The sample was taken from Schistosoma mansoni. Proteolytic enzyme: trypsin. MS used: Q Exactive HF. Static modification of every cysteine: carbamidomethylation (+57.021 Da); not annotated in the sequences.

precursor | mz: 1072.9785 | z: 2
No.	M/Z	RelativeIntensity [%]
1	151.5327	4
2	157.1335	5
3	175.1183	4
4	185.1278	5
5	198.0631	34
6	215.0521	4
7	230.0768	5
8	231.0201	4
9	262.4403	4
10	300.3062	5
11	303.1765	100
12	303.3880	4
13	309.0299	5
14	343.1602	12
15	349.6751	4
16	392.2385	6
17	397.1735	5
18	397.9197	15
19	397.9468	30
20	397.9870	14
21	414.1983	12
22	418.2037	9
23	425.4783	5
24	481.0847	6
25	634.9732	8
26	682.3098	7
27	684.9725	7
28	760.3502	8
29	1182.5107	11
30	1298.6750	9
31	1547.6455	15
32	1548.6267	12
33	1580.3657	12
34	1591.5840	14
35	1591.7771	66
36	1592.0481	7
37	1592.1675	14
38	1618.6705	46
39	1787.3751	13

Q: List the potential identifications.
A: AINDLADSYGQEWTYN(+0.98)QR [0.98]

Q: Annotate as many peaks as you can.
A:
157.1335: a2
175.1183: y1
185.1278: b2
230.0768: internal-ND
303.1765: y2
343.1602: internal-IND
397.1735: b4-NH3
414.1983: b4
418.2037: y3
682.3098: y5
1182.5107: y9
1547.6455: y12
1618.6705: y13